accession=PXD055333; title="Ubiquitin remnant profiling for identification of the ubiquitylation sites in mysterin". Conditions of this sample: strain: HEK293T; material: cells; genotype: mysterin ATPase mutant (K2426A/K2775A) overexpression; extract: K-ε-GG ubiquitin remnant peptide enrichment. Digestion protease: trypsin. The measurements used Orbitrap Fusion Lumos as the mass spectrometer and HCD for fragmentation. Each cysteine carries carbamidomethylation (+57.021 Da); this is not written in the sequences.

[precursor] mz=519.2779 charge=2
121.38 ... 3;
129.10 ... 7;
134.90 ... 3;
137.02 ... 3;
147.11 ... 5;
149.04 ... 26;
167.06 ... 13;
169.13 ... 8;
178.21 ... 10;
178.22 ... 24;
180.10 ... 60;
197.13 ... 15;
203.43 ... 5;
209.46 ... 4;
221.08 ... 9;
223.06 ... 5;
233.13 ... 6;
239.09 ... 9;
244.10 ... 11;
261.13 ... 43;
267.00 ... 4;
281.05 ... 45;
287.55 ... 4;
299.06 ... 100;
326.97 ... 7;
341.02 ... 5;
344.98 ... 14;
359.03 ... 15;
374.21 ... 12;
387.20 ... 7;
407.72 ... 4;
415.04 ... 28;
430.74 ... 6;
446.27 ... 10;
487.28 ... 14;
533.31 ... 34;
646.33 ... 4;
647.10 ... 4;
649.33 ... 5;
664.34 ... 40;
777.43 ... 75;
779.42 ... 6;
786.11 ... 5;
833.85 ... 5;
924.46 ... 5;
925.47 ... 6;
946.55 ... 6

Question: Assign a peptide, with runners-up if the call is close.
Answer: LM(+15.99)LMSGK(+114.04)K
ID confidence: 99%

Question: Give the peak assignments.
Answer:
| m/z | ion |
|---|---|
| 147.11 | y1 |
| 446.27 | y3 |
| 533.31 | y4 |
| 664.34 | y5 |
| 777.43 | y6 |
| 924.46 | y7 |
| 261.13 | b2 |
| 374.21 | b3 |
| 129.10 | y1-H2O |
| 646.33 | y5-H2O |
| 197.13 | b2-CH4SO |
| 233.13 | a2 |
| 487.28 | prec-CH4SO^2 |
| 387.20 | int(SGK(+114.04)) |
| 925.47 | y7 M+1 |

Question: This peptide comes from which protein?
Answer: E3 ubiquitin-protein ligase RNF213 (RNF213, Q63HN8), residues 1592 to 1599.

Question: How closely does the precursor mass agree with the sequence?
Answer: Calculation gives m/z 519.2777, hence an error of +0.3 ppm.